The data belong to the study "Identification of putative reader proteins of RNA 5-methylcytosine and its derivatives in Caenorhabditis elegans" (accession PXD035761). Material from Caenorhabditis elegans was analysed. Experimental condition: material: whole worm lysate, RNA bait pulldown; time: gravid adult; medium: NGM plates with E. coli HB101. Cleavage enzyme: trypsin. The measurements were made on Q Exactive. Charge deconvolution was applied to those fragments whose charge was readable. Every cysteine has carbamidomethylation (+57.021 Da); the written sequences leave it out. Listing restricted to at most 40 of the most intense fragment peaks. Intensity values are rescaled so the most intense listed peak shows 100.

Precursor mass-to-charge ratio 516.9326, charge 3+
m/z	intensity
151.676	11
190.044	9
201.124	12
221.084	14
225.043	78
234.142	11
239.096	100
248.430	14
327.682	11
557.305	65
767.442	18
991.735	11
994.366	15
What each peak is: {"b6 2+": 327.68, "b5": 557.31, "b7": 767.44}
Candidate: SRAELPIFAEEMR - fairly confident, 90%
Formula: C67H109N19O21S
Precursor mass error: -0.4 ppm
Explained intensity: 25%
Bonds covered: 3 of 12
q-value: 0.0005
Protein match: Putative ATP-dependent RNA helicase rha-2 (rha-2, P34305)
Residues: 232-244
Taxon: Caenorhabditis elegans
Precursor neutral mass: 1547.776 Da